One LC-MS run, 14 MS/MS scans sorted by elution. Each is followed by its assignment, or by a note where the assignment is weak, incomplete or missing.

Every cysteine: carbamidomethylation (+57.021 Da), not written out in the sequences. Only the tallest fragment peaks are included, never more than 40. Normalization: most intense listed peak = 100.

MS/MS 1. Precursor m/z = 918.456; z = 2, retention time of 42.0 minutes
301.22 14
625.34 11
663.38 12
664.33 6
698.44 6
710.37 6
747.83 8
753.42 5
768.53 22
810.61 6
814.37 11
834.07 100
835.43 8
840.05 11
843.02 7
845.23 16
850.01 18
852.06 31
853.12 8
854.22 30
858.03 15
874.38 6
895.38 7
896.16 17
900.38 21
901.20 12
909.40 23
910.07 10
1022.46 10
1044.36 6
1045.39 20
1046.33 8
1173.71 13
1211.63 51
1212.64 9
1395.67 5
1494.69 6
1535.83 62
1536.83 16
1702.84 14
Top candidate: HYPQVPGGAREGGAPETL
Assignment confidence: about even
Fragment matches: 301.22 b2, 625.34 b5, 768.53 y16++, 850.01 y17++, 909.40 p-H2O++, 1045.39 b10-H2O, 1046.33 b10-H2O isotope, 1211.63 y13, 1212.64 y13 isotope, 1535.83 y16, 1536.83 y16 isotope

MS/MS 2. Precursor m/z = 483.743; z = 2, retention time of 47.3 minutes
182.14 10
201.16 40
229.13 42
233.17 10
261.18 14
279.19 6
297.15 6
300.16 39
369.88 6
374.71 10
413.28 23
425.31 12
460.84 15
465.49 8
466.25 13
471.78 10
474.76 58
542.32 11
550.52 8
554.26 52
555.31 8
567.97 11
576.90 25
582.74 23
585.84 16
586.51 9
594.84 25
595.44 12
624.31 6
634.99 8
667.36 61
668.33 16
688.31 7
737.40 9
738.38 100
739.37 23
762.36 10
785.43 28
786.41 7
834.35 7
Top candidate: DLALEKDY
Assignment confidence: almost certain
Chemical formula: C43H67N9O16; Bond coverage: 6 of 7; Order not fixed by the main ion series: D1-L2
Fragment matches: 182.14 y1, 201.16 a2, 229.13 b2, 279.19 y2-H2O, 297.15 y2, 300.16 b3, 369.88 y6++, 413.28 b4, 425.31 y3, 474.76 p-H2O++, 542.32 b5, 554.26 y4, 555.31 y4 isotope, 667.36 y5, 668.33 y5 isotope, 738.38 y6, 739.37 y6 isotope, 785.43 b7, 786.41 b7 isotope, 834.35 y7-NH3

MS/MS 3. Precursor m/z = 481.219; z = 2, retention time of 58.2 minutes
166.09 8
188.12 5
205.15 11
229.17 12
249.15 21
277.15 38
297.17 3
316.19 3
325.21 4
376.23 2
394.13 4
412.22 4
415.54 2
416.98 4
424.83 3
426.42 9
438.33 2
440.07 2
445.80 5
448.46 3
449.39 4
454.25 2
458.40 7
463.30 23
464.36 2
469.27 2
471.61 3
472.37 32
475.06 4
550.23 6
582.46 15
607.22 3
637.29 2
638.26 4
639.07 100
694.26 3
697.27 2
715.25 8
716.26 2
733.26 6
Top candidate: [Gln->pyro-Glu]-QGVGSSSM[Oxidation]PL
Assignment confidence: almost certain
Chemical formula: C39H64N10O16S; Bond coverage: 6 of 9; Source protein: Vesicular integral-membrane protein VIP36 (LMAN2, Q12907); Residues: 65-74; Taxon: Homo sapiens; Order not fixed by the main ion series: Q1-V3, P9-L10
Fragment matches: 229.17 y2, 297.17 a4, 325.21 b4, 376.23 y3, 394.13 b5-H2O, 412.22 b5, 463.30 y4, 464.36 y4 isotope, 472.37 p-H2O++, 550.23 y5, 637.29 y6, 694.26 y7, 715.25 b8-H2O, 733.26 b8

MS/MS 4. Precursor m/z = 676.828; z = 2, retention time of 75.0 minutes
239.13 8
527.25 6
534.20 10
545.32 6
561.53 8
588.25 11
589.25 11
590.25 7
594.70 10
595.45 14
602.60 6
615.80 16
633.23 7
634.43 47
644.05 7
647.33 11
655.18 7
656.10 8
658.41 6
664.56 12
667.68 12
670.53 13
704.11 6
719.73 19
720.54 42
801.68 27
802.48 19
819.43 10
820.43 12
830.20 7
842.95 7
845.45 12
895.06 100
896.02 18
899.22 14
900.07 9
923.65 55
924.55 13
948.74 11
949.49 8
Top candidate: SLDYQVITGGHY
Assignment confidence: about even
Also possible: EYALRSVEGNGTG [less likely]
More than one sequence is compatible with the scan.
Fragment matches under the best match: 534.20 y5, 633.23 y11++, 647.33 y6, 667.68 p-H2O++, 819.43 b7, 949.49 a9

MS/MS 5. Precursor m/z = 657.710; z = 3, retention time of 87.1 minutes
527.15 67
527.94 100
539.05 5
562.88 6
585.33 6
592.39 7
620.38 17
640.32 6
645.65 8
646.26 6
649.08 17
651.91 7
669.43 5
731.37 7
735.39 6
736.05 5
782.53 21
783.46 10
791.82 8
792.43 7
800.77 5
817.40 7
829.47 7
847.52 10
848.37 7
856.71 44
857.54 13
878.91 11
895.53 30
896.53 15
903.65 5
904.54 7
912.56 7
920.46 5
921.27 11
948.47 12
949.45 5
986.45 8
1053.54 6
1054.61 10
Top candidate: LRDNLGIIKTSEEIEKL
Assignment confidence: almost certain
Chemical formula: C86H151N23O29; Bond coverage: 9 of 16; Order not fixed by the main ion series: R2-G6, S11-E13, K16-L17
Fragment matches: 539.05 y9++, 562.88 b10++, 620.38 y16+++, 669.43 b6, 735.39 b13++, 782.53 b7, 783.46 b7 isotope, 791.82 b14++, 829.47 y7-H2O, 847.52 y7, 856.71 b15++, 895.53 b8, 896.53 b8 isotope, 948.47 y8, 949.45 y8 isotope

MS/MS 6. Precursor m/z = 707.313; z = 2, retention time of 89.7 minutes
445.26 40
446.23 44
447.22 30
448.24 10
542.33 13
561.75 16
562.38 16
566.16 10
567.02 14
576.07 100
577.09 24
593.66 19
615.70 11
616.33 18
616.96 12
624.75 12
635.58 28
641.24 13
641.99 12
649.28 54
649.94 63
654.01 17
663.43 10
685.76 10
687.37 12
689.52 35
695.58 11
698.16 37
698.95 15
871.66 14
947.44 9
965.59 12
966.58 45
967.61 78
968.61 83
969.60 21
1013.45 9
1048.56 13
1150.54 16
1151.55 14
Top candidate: unassigned

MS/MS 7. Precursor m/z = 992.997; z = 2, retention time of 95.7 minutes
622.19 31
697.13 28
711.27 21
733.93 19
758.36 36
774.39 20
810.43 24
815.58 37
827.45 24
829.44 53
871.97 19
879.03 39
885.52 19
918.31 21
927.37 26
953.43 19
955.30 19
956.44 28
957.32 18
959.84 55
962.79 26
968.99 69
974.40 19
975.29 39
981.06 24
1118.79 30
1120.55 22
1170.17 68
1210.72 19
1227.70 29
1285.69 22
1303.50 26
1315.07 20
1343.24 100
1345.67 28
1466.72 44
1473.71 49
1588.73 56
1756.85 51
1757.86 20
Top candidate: EILYPRDEDTLQDPAPL
Assignment confidence: almost certain
Chemical formula: C88H137N21O31; Bond coverage: 8 of 16; Source protein: Cartilage acidic protein 1 (CRTAC1, Q9NQ79); Residues: 527-543; Taxon: Homo sapiens; Order not fixed by the main ion series: E1-I2, P5-L11, P14-A15
Fragment matches: 733.93 y13++, 815.58 y14++, 871.97 y15++, 879.03 b15++, 927.37 b16++, 1345.67 b11, 1466.72 y13, 1473.71 b12, 1588.73 b13, 1756.85 b15, 1757.86 b15 isotope

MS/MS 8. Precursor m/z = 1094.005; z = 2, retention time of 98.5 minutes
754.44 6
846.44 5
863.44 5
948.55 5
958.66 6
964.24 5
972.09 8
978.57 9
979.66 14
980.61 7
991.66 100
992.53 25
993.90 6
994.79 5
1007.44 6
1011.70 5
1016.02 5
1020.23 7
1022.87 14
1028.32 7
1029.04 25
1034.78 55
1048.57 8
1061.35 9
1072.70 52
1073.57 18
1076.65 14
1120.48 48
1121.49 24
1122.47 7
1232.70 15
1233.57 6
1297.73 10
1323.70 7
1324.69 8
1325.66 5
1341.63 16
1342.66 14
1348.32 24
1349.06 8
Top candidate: M[Oxidation]WTKYHMAYLTDAAWSPV
Assignment confidence: less likely
Also possible: MQGAEDLTPEDDMPVGRNVL [less likely]
More than one sequence is compatible with the scan.
Fragment matches under the best match: 863.44 b6, 1048.57 b8-NH3, 1323.70 b10-H2O, 1324.69 y12, 1325.66 y12 isotope, 1341.63 b10, 1342.66 b10 isotope

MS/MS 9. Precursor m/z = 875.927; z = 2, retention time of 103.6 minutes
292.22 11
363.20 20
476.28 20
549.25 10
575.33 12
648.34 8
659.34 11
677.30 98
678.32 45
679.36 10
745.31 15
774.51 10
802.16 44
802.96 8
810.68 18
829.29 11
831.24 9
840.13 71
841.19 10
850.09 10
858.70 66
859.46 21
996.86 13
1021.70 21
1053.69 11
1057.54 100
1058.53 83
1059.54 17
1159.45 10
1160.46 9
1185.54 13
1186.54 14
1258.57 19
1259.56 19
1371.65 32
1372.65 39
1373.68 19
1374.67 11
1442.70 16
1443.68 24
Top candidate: unknown

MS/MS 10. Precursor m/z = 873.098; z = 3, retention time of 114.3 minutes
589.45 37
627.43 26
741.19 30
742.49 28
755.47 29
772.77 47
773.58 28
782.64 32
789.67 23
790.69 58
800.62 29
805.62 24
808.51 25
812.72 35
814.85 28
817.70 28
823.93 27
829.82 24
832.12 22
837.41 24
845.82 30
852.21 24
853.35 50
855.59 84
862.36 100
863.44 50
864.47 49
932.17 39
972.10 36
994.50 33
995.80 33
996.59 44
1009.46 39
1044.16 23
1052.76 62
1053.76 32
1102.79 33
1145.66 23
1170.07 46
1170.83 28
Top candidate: SVEVVIQDINDNNPAFPTQEM[Oxidation]KL
Assignment confidence: highly likely
Chemical formula: C113H181N29O40S; Bond coverage: 7 of 22; Source protein: Protocadherin gamma-C3 (PCDHGC3, Q9UN70); Residues: 120-142; Taxon: Homo sapiens; Order not fixed by the main ion series: S1-V5, D8-I9, N10-N13, P14-A15, P17-L23
Fragment matches: 589.45 y10++, 627.43 b6, 755.47 b7, 817.70 y14++, 862.36 y7, 863.44 y7 isotope, 932.17 y16++, 995.80 y17++, 1009.46 y8, 1052.76 y18++

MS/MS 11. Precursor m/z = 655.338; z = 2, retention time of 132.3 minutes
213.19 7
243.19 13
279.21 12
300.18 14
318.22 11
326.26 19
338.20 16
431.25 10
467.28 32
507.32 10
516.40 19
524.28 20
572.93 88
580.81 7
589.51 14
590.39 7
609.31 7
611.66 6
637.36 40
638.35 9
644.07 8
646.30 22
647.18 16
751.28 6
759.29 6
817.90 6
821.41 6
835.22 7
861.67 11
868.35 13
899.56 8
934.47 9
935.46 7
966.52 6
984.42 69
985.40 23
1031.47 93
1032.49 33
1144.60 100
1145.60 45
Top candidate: VLLPQDDSYLF
Assignment confidence: almost certain
Chemical formula: C62H92N12O19; Bond coverage: 6 of 10; Source protein: Atrial natriuretic peptide receptor 3 (NPR3, P17342); Residues: 57-67; Taxon: Homo sapiens; Order not fixed by the main ion series: V1-L2, P4-Q5, D6-S8
Fragment matches: 213.19 b2, 279.21 y2, 326.26 b3, 646.30 p-H2O++, 759.29 y6, 868.35 b8, 966.52 y8-H2O, 984.42 y8, 985.40 y8 isotope, 1031.47 b9, 1032.49 b9 isotope, 1144.60 b10, 1145.60 b10 isotope

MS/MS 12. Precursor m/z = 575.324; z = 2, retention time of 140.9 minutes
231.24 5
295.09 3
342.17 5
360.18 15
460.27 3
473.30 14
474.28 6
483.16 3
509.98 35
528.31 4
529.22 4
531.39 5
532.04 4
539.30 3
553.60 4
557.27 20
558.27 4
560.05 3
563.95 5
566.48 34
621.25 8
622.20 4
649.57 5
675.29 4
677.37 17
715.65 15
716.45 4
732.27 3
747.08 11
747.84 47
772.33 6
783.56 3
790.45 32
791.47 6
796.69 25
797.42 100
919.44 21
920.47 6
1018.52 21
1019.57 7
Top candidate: FVSETLIEVL
Assignment confidence: highly likely
Chemical formula: C54H88N10O17; Bond coverage: 4 of 9; Order not fixed by the main ion series: F1-L6
Fragment matches: 231.24 y2, 342.17 y3-H2O, 360.18 y3, 473.30 y4, 566.48 p-H2O++, 677.37 b6, 772.33 b7-H2O, 790.45 b7, 791.47 b7 isotope, 919.44 b8, 920.47 b8 isotope, 1018.52 b9, 1019.57 b9 isotope

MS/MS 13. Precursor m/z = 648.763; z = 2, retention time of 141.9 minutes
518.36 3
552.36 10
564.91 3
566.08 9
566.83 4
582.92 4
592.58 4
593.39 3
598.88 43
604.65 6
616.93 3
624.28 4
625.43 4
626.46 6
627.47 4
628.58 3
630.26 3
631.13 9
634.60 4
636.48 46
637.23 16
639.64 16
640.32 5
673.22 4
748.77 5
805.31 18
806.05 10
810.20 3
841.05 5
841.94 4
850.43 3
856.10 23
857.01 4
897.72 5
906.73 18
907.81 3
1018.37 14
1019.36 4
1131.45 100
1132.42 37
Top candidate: WGWGGEDDDIF
Assignment confidence: more likely than not
Fragment matches: 624.28 y5, 639.64 p-H2O++, 673.22 b6, 810.20 y7, 1018.37 b9, 1019.36 b9 isotope, 1131.45 b10, 1132.42 b10 isotope

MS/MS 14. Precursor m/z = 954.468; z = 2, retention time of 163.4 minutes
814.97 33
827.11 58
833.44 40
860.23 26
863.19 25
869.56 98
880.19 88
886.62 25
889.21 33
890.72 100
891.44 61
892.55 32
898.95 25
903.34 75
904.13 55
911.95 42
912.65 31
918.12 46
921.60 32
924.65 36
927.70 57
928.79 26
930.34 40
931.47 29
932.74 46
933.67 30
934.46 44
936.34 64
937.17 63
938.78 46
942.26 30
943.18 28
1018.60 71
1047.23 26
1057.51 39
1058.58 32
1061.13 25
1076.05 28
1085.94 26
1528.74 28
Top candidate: unidentified

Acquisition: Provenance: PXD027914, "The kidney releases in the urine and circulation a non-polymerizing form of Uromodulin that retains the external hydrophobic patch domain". Taxon: Homo sapiens. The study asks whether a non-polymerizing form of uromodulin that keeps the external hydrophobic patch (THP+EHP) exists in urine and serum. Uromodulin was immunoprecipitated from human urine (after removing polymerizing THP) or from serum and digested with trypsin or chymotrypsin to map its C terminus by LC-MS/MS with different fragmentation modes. Sample conditions: method: Orbitrap Fusion Lumos, chymotrypsin digest, CID. The proteins had been digested by chymotrypsin. Fragmentation: CID. Expect fragment mass errors of up to 0.5 m/z.